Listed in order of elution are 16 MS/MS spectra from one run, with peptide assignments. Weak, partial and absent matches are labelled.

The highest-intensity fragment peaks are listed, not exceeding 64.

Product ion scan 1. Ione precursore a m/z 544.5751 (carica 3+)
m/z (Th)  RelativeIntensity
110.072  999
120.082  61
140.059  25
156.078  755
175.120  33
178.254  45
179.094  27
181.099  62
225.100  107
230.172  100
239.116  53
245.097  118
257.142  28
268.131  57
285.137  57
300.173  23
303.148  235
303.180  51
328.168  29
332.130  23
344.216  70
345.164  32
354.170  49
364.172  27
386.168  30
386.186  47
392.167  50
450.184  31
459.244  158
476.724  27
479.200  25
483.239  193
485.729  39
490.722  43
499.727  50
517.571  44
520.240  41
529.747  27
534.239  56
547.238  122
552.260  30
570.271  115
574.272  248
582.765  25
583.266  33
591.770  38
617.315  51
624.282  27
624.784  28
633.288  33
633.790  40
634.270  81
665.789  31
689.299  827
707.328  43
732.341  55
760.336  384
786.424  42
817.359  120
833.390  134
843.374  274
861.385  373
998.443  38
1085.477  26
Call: [TMT6plex]-NDDDATHSPM[Oxidation]FH
Confidence: 0.99
Competing matches: nothing close
Formula: C65[13C]4H99N18[15N]O25S
Backbone bonds with an ion: 11 of 11
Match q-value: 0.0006
Protein match: Phenylalanine--tRNA ligase alpha subunit (pheS, B8G0L8)
Taxon: Desulfitobacterium hafniense
Fragment assignments: 110.072 Imm-H; 689.299 b4; 156.078 y1; 760.336 b5; 861.385 b6; 843.374 b6-H2O; 574.272 b3; 303.148 y2; 483.239 y4-CH4SO; 459.244 b2; 833.390 a6; 547.238 y4; 245.097 internal PM[Oxidation]; 570.271 y5-CH4SO; 225.100 internal HS; 230.172 whole tag; 634.270 y5; 344.216 b1; 120.082 Imm-F; 285.137 y2-H2O; 534.239 b8-H2O(2+); 732.341 a5; 239.116 internal TH; 499.727 b7(2+); 392.167 internal PM[Oxidation]F; 354.170 y6-CH4SO(2+); 386.186 y3-CH4SO; 707.328 y6-CH4SO; 490.722 b7-H2O(2+); 591.770 b9(2+); 998.443 b7; 583.266 b9-H2O(2+) M+1; 450.184 y3; 386.168 y6(2+); 1085.477 b8; 479.200 internal SPM[Oxidation]F; 582.765 b9-H2O(2+); 332.130 internal SPM[Oxidation]

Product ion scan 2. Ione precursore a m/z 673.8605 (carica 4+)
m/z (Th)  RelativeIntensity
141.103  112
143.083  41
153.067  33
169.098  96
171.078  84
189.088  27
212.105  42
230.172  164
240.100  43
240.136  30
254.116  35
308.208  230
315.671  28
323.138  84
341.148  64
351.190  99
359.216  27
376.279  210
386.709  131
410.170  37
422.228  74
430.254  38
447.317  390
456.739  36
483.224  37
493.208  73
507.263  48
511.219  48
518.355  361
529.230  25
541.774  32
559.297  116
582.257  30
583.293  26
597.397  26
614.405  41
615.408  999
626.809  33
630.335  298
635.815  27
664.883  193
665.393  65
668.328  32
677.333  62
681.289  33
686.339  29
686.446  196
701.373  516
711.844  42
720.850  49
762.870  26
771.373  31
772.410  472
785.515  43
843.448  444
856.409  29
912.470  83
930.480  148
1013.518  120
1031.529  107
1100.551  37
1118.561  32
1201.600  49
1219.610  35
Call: unidentified

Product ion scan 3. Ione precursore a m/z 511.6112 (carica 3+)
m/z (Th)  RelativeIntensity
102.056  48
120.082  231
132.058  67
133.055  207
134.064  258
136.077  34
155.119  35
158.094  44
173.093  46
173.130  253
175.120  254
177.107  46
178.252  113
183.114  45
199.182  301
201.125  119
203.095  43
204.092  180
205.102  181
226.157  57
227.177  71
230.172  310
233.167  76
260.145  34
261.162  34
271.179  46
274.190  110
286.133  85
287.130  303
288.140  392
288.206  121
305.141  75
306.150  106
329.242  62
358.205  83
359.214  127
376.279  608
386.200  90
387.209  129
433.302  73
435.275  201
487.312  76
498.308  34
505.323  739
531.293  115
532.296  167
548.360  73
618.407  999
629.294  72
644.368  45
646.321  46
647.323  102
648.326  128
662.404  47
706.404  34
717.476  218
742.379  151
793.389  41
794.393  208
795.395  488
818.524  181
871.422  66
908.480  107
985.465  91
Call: LLRDEDENLFIR
Confidence: 0.99
Competing matches: nothing close
Formula: C67H109N19O22
Backbone bonds with an ion: 8 of 11
Protein match: Beta sliding clamp (Dhaf_0002, B8FXW7)
Taxon: Desulfitobacterium hafniense
Fragment assignments: 199.182 a2; 175.120 y1; 120.082 Imm-F; 435.275 y3; 742.379 b6; 288.206 y2; 985.465 b8; 548.360 y4; 227.177 b2; 871.422 b7; 102.056 Imm-E; 662.404 y5; 271.179 y2-NH3; 158.094 y1-NH3; 498.308 b4

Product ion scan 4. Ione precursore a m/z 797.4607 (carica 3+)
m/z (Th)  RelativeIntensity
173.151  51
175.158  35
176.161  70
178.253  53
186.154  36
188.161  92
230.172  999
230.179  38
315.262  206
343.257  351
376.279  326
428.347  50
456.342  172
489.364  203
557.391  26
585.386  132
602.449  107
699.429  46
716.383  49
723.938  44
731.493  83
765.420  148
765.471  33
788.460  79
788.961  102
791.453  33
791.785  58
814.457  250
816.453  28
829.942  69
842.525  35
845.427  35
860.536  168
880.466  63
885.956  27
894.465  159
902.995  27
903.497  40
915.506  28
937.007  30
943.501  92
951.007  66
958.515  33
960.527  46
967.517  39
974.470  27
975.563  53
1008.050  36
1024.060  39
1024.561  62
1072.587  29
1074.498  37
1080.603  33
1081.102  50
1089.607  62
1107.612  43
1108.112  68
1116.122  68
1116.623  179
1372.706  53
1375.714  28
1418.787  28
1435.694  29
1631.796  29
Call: [TMT6plex]-LIENDEK[TMT6plex]NDEEIIK[TMT6plex] as its M+1 isotope
Confidence: 0.99
Competing matches: nothing close
Formula: C96[13C]12H180N21[15N]3O35
Backbone bonds with an ion: 13 of 13
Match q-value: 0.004
Protein match: Putative restriction endonuclease domain-containing protein (Dhaf_0120, B8FZA6)
Taxon: Desulfitobacterium hafniense
Fragment assignments: 230.172 whole tag; 343.257 b1; 376.279 y1; 814.457 b5; 315.262 a1; 489.364 y2; 456.342 b2; 860.536 y5; 894.465 b11(2+); 765.420 b9(2+); 585.386 b3; 602.449 y3; 788.961 y9(2+) M+1; 943.501 b6; 731.493 y4; 788.460 y9(2+); 829.942 b10(2+); 951.007 b12(2+); 1024.561 y13(2+) M+1; 1089.607 y7; 791.785 prec-NH3(3+) M+1; 975.563 y6; 428.347 a2; 716.383 internal NDEK[TMT6plex]; 699.429 b4; 723.938 y8(2+); 903.497 y11(2+) M+1; 1024.060 y13(2+); 967.517 y12(2+); 842.525 y5-H2O; 791.453 prec-NH3(3+); 958.515 y12-H2O(2+); 1072.587 y7-NH3; 915.506 a6; 902.995 y11(2+); 885.956 b11-NH3(2+); 557.391 a3

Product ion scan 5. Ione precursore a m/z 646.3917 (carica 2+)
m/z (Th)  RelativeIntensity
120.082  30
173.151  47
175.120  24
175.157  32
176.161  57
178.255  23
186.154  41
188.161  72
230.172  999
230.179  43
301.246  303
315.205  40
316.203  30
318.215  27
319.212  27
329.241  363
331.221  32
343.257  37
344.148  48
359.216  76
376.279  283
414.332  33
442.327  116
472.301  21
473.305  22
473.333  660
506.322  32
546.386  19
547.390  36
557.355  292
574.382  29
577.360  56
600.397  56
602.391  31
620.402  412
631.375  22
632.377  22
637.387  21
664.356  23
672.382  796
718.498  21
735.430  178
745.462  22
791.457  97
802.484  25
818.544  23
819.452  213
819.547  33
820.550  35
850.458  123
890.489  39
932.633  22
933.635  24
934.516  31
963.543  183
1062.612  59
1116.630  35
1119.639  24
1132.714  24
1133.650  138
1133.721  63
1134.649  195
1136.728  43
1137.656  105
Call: [TMT6plex]-VIDDFPK[TMT6plex]
Confidence: 0.99
Competing matches: nothing close
Formula: C55[13C]8H100N10[15N]2O16
Backbone bonds with an ion: 6 of 6
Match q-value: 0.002
Protein match: Adenine phosphoribosyltransferase (apt, B8FQU0)
Taxon: Desulfitobacterium hafniense
Fragment assignments: 230.172 whole tag; 672.382 b4; 473.333 y2; 620.402 y3; 329.241 b1; 301.246 a1; 557.355 b3; 376.279 y1; 819.452 b5; 963.543 y6; 735.430 y4; 850.458 y5; 442.327 b2; 791.457 a5; 359.216 y4-H2O(2+); 344.148 internal IDD; 414.332 a2; 602.391 y3-H2O; 120.082 Imm-F; 637.387 prec-H2O(2+)

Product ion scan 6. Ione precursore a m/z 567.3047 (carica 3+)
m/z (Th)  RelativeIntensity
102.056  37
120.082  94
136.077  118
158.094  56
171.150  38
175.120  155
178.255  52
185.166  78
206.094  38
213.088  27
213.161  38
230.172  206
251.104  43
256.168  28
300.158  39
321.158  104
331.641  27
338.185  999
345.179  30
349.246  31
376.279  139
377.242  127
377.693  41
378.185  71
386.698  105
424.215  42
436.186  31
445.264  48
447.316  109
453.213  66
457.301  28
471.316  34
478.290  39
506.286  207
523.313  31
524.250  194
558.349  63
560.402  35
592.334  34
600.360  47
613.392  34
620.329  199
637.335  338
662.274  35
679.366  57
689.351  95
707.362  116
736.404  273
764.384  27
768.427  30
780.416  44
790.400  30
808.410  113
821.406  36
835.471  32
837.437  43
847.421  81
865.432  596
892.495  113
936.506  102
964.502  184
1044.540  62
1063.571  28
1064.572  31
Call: [TMT6plex]-FQ[Deamidated]NSTGVVLADYR
Confidence: 0.98
Competing matches: nothing close
Formula: C73[13C]4H119N18[15N]O24
Backbone bonds with an ion: 12 of 12
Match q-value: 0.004
Protein match: Large ribosomal subunit protein uL10 (rplJ, B8G1V2)
Taxon: Desulfitobacterium hafniense
Fragment assignments: 338.185 y2; 865.432 b6; 637.335 y5; 736.404 y6; 506.286 b2; 230.172 whole tag; 620.329 b3; 524.250 y4; 964.502 b7; 175.120 y1; 377.242 b1; 136.077 Imm-Y; 707.362 b4; 892.495 y8; 808.410 b5; 321.158 y2-NH3; 936.506 a7; 689.351 b4-H2O; 120.082 Imm-F; 847.421 b6-H2O; 185.166 internal VL-CO; 453.213 y3; 679.366 a4; 158.094 y1-NH3; 780.416 a5; 837.437 a6; 300.158 internal LAD; 478.290 a2; 213.161 internal VL; 592.334 a3; 835.471 y7; 1064.572 b8 M+1; 349.246 a1; 436.186 y3-NH3; 345.179 internal STGV; 790.400 b5-H2O; 1063.571 b8; 256.168 internal GVV

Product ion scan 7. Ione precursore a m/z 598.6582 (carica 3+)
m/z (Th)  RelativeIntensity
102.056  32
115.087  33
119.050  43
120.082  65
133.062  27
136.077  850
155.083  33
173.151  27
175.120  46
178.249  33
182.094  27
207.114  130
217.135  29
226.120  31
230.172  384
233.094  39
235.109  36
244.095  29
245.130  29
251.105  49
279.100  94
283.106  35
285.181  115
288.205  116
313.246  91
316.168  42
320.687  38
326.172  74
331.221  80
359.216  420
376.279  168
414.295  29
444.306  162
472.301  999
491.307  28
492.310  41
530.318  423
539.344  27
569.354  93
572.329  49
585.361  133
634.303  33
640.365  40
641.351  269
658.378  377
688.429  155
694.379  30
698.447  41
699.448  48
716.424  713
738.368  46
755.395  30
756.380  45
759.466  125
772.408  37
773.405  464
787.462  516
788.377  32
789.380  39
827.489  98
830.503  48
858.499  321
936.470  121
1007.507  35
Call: [TMT6plex]-EIPFAAYDQN[Ammonia-loss]GK[TMT6plex]
Confidence: 0.75
Competing matches: other - 0.25
Fragment assignments: 472.301 b2; 136.077 Imm-Y; 716.424 b4; 787.462 b5; 773.405 y5; 530.318 y3; 359.216 b1; 230.172 whole tag; 658.378 y4; 858.499 b6; 641.351 y4-NH3; 376.279 y1; 444.306 a2; 688.429 a4; 207.114 internal AY-CO; 759.466 a5; 936.470 y6; 279.100 internal YD; 569.354 b3; 331.221 a1; 120.082 Imm-F; 251.105 internal YD-CO; 830.503 a6; 756.380 y5-NH3; 316.168 internal PFA; 640.365 y4-H2O; 235.109 internal AY; 1007.507 y7; 283.106 internal QN[Ammonia-loss]G; 102.056 Imm-E; 755.395 y5-H2O; 217.135 internal PF-CO; 244.095 internal DQ; 245.130 internal PF

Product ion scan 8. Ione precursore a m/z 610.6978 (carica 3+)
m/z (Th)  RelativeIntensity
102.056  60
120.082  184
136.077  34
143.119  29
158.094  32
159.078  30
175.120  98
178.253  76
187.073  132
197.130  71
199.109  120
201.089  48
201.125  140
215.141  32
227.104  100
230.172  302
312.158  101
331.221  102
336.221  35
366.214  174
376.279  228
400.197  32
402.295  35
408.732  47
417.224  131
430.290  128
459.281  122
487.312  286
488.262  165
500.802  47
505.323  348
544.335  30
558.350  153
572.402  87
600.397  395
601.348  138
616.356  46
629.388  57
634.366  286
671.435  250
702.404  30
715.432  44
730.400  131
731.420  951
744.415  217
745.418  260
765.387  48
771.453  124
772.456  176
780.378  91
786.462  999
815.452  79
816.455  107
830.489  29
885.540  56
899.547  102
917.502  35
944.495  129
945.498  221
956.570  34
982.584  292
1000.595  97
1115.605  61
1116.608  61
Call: [TMT6plex]-TVGLADITVPEEK[TMT6plex]
Confidence: 0.99
Competing matches: nothing close
Formula: C76[13C]8H142N16[15N]2O26
Backbone bonds with an ion: 12 of 12
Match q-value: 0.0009
Protein match: DNA-directed RNA polymerase subunit beta' (rpoC, Q250N9)
Taxon: Desulfitobacterium hafniense
Fragment assignments: 786.462 b6; 731.420 y4; 600.397 b4; 505.323 y2; 230.172 whole tag; 982.584 b8-H2O; 487.312 b3; 634.366 y3; 671.435 b5; 376.279 y1; 366.214 y4(2+); 201.125 internal TV; 187.073 internal AD; 430.290 b2; 199.109 internal PE-CO; 899.547 b7; 331.221 b1; 227.104 internal PE; 1000.595 b8; 572.402 a4; 197.130 internal VP; 102.056 Imm-E; 616.356 y3-H2O; 402.295 a2; 215.141 internal IT; 159.078 internal AD-CO; 830.489 y5

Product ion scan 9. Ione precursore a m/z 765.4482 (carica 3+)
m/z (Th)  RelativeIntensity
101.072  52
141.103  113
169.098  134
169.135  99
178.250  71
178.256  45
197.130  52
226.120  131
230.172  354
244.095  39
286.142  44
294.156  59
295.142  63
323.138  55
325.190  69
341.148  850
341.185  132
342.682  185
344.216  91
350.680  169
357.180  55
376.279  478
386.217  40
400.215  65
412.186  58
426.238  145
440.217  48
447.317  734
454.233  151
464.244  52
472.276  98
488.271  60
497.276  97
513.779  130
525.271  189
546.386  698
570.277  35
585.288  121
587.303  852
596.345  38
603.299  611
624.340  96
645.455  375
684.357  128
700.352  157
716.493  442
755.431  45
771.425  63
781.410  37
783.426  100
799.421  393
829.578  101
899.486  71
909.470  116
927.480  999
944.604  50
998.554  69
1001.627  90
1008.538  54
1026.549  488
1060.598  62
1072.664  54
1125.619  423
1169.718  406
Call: [TMT6plex]-NQDP[Oxidation]VQVVPAGDIAVVAK[TMT6plex]
Confidence: 0.70
Competing matches: other - 0.30
Fragment assignments: 927.480 b6; 587.303 b3; 341.148 internal PAGD; 447.317 y2; 546.386 y3; 1026.549 b7; 376.279 y1; 716.493 y5; 1125.619 b8; 1169.718 y10; 799.421 b5; 645.455 y4; 230.172 whole tag; 525.271 internal PAGDIA; 700.352 b4; 454.233 internal PAGDI; 169.098 internal PA; 341.185 internal P[Oxidation]VQ; 226.120 internal PAG; 909.470 b6-H2O; 141.103 internal PA-CO; 829.578 y6; 169.135 internal VP-CO; 472.276 b2; 344.216 b1; 1001.627 y8; 899.486 a6; 325.190 internal VPAG; 998.554 a7; 771.425 a5; 357.180 internal AGDI; 1008.538 b7-H2O; 1072.664 y9; 197.130 internal VP; 101.072 Imm-Q; 944.604 y7; 286.142 internal GDI; 244.095 internal QD; 781.410 b5-H2O; 570.277 b3-NH3

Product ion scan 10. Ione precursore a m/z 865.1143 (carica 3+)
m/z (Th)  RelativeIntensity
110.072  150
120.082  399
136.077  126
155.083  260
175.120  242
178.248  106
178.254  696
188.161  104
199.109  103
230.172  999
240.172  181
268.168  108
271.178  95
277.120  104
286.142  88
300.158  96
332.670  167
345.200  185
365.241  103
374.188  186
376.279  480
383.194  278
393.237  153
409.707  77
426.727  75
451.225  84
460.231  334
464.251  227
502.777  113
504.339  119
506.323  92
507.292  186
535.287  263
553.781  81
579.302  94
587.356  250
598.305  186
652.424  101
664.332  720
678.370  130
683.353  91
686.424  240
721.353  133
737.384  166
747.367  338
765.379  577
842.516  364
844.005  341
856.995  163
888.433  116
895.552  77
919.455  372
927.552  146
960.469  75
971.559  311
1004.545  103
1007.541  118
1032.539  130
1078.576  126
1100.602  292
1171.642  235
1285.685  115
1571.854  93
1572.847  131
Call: [TMT6plex]-D[Dehydrated]HAETPGIFENAEEGVVGEIIR
Confidence: 0.35
Competing matches: other - 0.65
Fragment assignments: 230.172 whole tag; 664.332 b4; 765.379 b5; 120.082 Imm-F; 919.455 b7; 842.516 y8; 747.367 b12(2+); 460.231 b7(2+); 971.559 y9; 1100.602 y10; 383.194 b5(2+); 535.287 b3; 155.083 internal PG; 587.356 y5; 175.120 y1; 686.424 y6; 1171.642 y11; 464.251 b2; 507.292 a3; 374.188 b5-H2O(2+); 332.670 b4(2+); 737.384 a5; 110.072 Imm-H; 1032.539 b8; 1285.685 y12; 268.168 internal PGI; 277.120 internal FE; 1004.545 a8; 199.109 internal TP; 300.158 internal GEI; 271.178 y2-NH3; 286.142 internal EGV; 451.225 b7-H2O(2+)

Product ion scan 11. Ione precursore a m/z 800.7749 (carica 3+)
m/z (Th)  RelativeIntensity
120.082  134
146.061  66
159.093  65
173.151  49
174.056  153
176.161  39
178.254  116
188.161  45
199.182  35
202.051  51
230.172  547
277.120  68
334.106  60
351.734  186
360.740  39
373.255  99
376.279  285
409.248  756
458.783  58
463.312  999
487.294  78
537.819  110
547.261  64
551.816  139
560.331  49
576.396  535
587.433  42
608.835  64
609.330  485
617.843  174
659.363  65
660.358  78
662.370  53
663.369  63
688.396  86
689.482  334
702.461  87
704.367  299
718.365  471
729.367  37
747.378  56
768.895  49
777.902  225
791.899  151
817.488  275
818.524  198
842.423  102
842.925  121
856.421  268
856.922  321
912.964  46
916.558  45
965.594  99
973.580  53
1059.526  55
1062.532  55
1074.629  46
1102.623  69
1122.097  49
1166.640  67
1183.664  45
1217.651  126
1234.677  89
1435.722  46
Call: [TMT6plex]-K[TMT6plex]DDVGEDW[Dioxidation]FELISK[TMT6plex]
Confidence: 0.90
Competing matches: nothing close
Formula: C100[13C]12H173N20[15N]3O34
Backbone bonds with an ion: 13 of 13
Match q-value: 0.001
Protein match: Lysine--tRNA ligase (lysS, B8FZE8)
Taxon: Desulfitobacterium hafniense
Fragment assignments: 463.312 y2; 409.248 b3(2+); 230.172 whole tag; 576.396 y3; 609.330 b7(2+); 718.365 b8(2+); 689.482 y4; 856.922 b10(2+) M+1; 376.279 y1; 817.488 b3; 856.421 b10(2+); 818.524 y5; 351.734 b2(2+); 791.899 b9(2+); 551.816 b6(2+); 120.082 Imm-F; 1217.651 b7; 965.594 y6; 702.461 b2; 487.294 b5(2+); 1102.623 b6; 277.120 internal FE; 1166.640 y7-NH3; 159.093 Imm-W; 334.106 internal DW[Dioxidation]; 458.783 b4(2+); 973.580 b5; 1074.629 a6; 912.964 b11(2+); 1435.722 b8; 916.558 b4; 1183.664 y7; 587.433 b1

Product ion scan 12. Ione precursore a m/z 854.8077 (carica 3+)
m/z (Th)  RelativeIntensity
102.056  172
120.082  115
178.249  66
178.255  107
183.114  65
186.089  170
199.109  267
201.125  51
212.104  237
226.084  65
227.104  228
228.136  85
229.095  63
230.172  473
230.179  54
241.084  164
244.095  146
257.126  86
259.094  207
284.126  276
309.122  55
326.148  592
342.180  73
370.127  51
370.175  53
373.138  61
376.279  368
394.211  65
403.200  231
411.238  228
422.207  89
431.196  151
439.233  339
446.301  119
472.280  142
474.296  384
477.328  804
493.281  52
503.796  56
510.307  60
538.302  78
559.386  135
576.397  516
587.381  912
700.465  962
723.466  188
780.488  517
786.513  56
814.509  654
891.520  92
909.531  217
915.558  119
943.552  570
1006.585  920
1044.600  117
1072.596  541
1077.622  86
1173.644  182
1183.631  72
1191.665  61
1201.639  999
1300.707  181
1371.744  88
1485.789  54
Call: [TMT6plex]-PFLLNEEEVANAPEGFVTK[TMT6plex]
Confidence: 0.99
Competing matches: nothing close
Formula: C112[13C]8H186N24[15N]2O35
Backbone bonds with an ion: 17 of 18
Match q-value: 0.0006
Protein match: Pyruvate:ferredoxin oxidoreductase (Dhaf_0054, B8FY18)
Taxon: Desulfitobacterium hafniense
Fragment assignments: 1201.639 b8; 700.465 b4; 1006.585 y7; 587.381 b3; 477.328 y2; 814.509 b5; 943.552 b6; 1072.596 b7; 780.488 y5; 576.397 y3; 230.172 whole tag; 474.296 b2; 376.279 y1; 284.126 internal PEG; 199.109 internal PE-CO; 227.104 internal PE; 909.531 y6; 259.094 internal EE; 723.466 y4; 1173.644 a8; 1300.707 b9; 102.056 Imm-E; 186.089 internal AN; 241.084 internal EE-H2O; 431.196 internal PEGF; 244.095 internal NE; 559.386 a3; 915.558 a6; 446.301 a2; 1044.600 a7; 120.082 Imm-F; 891.520 y6-H2O; 1371.744 b10; 257.126 internal ANA; 1077.622 y8; 228.136 internal LN; 1183.631 b8-H2O; 183.114 internal VT-H2O; 226.084 internal NE-H2O; 1191.665 y9; 373.138 internal NEE; 503.796 y7(2+); 786.513 a5; 1485.789 b11; 201.125 internal VT

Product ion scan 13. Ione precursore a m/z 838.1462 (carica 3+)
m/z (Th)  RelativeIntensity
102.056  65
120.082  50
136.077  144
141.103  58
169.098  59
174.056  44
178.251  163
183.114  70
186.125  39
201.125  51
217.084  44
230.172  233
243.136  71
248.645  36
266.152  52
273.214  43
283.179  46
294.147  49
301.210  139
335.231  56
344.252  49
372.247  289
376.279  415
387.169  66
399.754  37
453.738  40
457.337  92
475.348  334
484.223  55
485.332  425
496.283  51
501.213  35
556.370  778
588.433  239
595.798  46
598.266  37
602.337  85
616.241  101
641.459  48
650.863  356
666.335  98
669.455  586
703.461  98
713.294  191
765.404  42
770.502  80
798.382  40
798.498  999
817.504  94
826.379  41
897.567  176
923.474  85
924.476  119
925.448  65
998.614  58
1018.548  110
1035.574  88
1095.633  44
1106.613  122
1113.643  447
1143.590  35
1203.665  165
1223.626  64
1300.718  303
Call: [TMT6plex]-AAIALEVTDVPPAW[Dioxidation]NDIVK[TMT6plex]
Confidence: 0.90
Competing matches: nothing close
Formula: C109[13C]8H188N24[15N]2O34
Backbone bonds with an ion: 18 of 18
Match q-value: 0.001
Protein match: CO dehydrogenase/acetyl-CoA synthase delta subunit, TIM barrel (Dhaf_2793, B8FX98)
Taxon: Desulfitobacterium hafniense
Fragment assignments: 798.498 b6; 556.370 b4; 669.455 b5; 1113.643 b9; 485.332 b3; 376.279 y1; 650.863 y9(2+); 475.348 y2; 1300.718 y9; 372.247 b2; 588.433 y3; 230.172 whole tag; 713.294 internal PPAW[Dioxidation]ND; 897.567 b7; 1203.665 y8; 301.210 b1; 1106.613 y7; 1018.548 y6-NH3; 616.241 internal PAW[Dioxidation]ND; 703.461 y4; 817.504 y5; 457.337 a3; 1035.574 y6; 602.337 y8(2+); 770.502 a6; 243.136 internal LE; 183.114 internal VT-H2O; 387.169 internal PAW[Dioxidation]; 102.056 Imm-E; 169.098 internal PA; 998.614 b8; 141.103 internal PA-CO; 484.223 internal PPAW[Dioxidation]; 266.152 internal PPA; 201.125 internal VT; 344.252 a2; 641.459 a5; 217.084 internal TD; 1095.633 b9-H2O; 273.214 a1; 598.266 internal PPAW[Dioxidation]N; 501.213 internal PAW[Dioxidation]N

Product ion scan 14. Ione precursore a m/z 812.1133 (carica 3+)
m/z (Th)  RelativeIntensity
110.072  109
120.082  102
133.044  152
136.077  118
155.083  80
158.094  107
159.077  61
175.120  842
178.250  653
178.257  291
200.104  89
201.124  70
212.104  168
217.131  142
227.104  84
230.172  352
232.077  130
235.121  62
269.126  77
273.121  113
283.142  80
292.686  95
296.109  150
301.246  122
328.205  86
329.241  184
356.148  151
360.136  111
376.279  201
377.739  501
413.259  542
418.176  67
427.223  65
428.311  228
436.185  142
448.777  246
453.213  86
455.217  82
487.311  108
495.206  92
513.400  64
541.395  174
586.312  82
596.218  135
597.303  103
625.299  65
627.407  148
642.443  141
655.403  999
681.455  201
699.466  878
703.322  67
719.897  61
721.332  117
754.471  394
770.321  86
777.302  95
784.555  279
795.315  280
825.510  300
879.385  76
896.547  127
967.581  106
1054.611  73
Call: [TMT6plex]-LSGPAVAAASAVTGEISHPEEVL
Confidence: 0.90
Competing matches: nothing close
Formula: C104[13C]4H177N26[15N]O36
Backbone bonds with an ion: 8 of 22
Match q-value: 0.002
Protein match: 3-isopropylmalate dehydratase large subunit (leuC, Q24XT4)
Taxon: Desulfitobacterium hafniense
Fragment assignments: 655.403 b5; 754.471 b6; 230.172 whole tag; 825.510 b7; 627.407 a5; 896.547 b8; 110.072 Imm-H; 487.311 b3; 967.581 b9; 586.312 y5; 1054.611 b10

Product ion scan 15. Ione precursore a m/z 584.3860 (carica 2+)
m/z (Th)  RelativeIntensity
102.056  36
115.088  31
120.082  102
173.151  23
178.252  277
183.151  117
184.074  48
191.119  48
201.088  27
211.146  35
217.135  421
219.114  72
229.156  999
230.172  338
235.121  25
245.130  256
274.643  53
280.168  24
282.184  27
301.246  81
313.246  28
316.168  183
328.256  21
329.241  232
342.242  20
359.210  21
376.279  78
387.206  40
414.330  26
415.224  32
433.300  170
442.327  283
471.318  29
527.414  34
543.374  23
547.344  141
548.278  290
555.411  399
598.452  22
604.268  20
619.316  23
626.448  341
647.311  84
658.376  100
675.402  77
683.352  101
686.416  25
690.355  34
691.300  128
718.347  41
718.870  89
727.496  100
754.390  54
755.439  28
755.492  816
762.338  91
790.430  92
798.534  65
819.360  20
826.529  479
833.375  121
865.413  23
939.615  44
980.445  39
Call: [TMT6plex]-VLLAEALPL
Confidence: 0.99
Competing matches: nothing close
Formula: C53[13C]4H99N10[15N]O14
Backbone bonds with an ion: 7 of 8
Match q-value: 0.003
Protein match: Radical SAM domain protein (Dhaf_4172, B8FTT8)
Taxon: Desulfitobacterium hafniense
Fragment assignments: 229.156 y2; 755.492 b5; 826.529 b6; 555.411 b3; 626.448 b4; 230.172 whole tag; 442.327 b2; 329.241 b1; 727.496 a5; 301.246 a1; 798.534 a6; 939.615 b7; 102.056 Imm-E; 211.146 y2-H2O; 527.414 a3; 201.088 internal AE; 282.184 internal ALP; 414.330 a2; 598.452 a4; 342.242 y3

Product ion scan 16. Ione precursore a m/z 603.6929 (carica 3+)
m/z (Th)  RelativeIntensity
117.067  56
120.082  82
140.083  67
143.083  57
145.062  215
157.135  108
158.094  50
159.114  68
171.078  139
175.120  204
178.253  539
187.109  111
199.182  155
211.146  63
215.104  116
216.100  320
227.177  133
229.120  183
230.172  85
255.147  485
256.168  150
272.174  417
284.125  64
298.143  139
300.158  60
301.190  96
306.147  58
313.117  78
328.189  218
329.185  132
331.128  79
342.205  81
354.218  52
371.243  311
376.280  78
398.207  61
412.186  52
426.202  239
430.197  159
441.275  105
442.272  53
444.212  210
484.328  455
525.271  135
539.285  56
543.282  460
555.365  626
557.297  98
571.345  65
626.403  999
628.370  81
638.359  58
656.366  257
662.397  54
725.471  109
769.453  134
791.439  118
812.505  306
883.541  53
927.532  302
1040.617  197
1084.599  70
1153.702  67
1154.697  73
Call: SGAIDVIIIDSVAALVPR
Confidence: 0.99
Competing matches: nothing close
Formula: C81H141N21O25
Backbone bonds with an ion: 16 of 17
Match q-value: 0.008
Protein match: Protein RecA (recA, B8G068)
Taxon: Desulfitobacterium hafniense
Fragment assignments: 626.403 y6; 555.365 y5; 255.147 y2-NH3; 543.282 b6; 484.328 y4; 272.174 y2; 216.100 b3; 371.243 y3; 812.505 y8; 927.532 y9; 656.366 b7; 426.202 b5-H2O; 328.189 internal IDV; 145.062 b2; 444.212 b5; 175.120 y1; 1040.617 y10; 229.120 internal ID; 199.182 internal II-CO; 256.168 internal AAL; 525.271 b6-H2O; 769.453 b8; 227.177 internal II; 329.185 b4; 215.104 internal DV; 187.109 internal SV; 725.471 y7; 441.275 internal IDVI; 301.190 a4; 628.370 a7; 342.205 internal IID; 1154.697 y11 M+1; 1084.599 b11; 159.114 internal SV-CO; 1153.702 y11; 300.158 internal AID; 638.359 b7-H2O; 143.083 internal AA; 117.067 a2; 354.218 y3-NH3; 158.094 y1-NH3

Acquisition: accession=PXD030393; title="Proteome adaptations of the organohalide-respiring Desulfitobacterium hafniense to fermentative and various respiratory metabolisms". The biological material was derived from Desulfitobacterium hafniense DCB-2. Sample conditions: strain: DCB-2; material: cells; extract: OFF-Gel peptide fraction; fraction: 01. Protease: trypsin. Note that the data were acquired on Orbitrap Fusion Lumos with HCD fragmentation.